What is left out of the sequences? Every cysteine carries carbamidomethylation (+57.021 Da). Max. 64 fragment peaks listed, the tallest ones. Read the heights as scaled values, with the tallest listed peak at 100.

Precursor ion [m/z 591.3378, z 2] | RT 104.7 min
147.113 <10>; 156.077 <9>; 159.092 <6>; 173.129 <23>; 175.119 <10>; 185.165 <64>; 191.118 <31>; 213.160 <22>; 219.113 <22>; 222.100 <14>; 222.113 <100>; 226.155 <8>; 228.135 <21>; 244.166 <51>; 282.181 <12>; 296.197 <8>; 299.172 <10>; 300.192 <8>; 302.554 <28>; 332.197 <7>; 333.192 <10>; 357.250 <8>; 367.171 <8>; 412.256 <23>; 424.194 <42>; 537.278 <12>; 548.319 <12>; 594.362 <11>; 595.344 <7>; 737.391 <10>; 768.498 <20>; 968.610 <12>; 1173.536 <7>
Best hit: AFLLSLLGPNH, 99%
Error: +0.5 ppm | Cleavages seen: 7 of 10 | Source protein: Annexin (KK1_037452, A0A151RF28) | Residues: 305-315 | Stretches of unproven order: A1-F2, S5-L6, P9-N10
Identified fragments:
156.077: y1
367.171: y3
424.194: y4
537.278: y5
737.391: y7
219.113: b2
332.197: b3
191.118: a2
Likely also present: LVSILNLALPK (2+), giving y1 147.113, b2 213.160, y2 244.166, b3 300.192, y3 357.250, y7 768.498, y9 968.610

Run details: The analysed material came from Cajanus cajan. Sample details: material: leaf. Digestion: trypsin. Data acquired on Q Exactive HF.